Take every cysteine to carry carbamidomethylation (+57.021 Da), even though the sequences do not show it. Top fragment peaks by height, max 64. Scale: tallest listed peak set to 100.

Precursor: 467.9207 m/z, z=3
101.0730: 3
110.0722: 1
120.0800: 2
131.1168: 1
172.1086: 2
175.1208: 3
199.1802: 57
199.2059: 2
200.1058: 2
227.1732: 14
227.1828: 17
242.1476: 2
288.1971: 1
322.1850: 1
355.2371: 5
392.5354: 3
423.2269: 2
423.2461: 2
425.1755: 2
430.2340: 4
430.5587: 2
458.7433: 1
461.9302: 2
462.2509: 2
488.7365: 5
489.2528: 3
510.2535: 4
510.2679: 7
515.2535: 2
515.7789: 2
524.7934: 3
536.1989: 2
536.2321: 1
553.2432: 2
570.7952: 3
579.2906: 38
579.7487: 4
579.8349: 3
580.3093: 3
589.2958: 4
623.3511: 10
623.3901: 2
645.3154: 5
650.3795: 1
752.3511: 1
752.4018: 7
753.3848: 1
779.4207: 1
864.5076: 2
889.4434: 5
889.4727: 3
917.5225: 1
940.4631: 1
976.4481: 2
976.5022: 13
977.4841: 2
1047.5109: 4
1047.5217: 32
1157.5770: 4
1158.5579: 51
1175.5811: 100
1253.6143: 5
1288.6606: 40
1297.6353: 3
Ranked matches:
* LLQASHELSTFR (99%)
Modifications: none | Chemical formula: C62H100N18O19 | Calculated mass: 1400.7412 Da | Error: -0.7 ppm | Bond coverage: 11 of 11 | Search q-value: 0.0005 | Protein: Synaptobrevin (T265_02903, A0A075AHZ8) | Species: Opisthorchis viverrini | Precursor neutral mass: 1400.740 Da | Order taken from the database: none
Peak assignments: {"y1": 175.1208, "y2": 322.1850, "y3": 423.2269, "y4": 510.2679, "y5": 623.3511, "y6": 752.4018, "y7": 889.4434, "y8": 976.5022, "y8(2+)": 488.7365, "y9": 1047.5217, "y10": 1175.5811, "y11": 1288.6606, "b2": 227.1732, "b3": 355.2371, "y9-18(2+)": 515.2535, "y10-18": 1157.5770, "y10-17": 1158.5579, "y10-18(2+)": 579.2906, "a2": 199.1802, "parent-17(3+)": 462.2509, "internal LQ": 242.1476, "internal ASHE": 425.1755, "imm(H)": 110.0722, "imm(F)": 120.0800}

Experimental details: Taxon: Opisthorchis viverrini. Sample conditions: material: extracellular vesicles pelleting at 15,000 g (microvesicles); extract: EV cargo (luminal) proteins. The peptides result from digestion with trypsin. The mass spectrometer used for acquisition was TripleTOF 6600.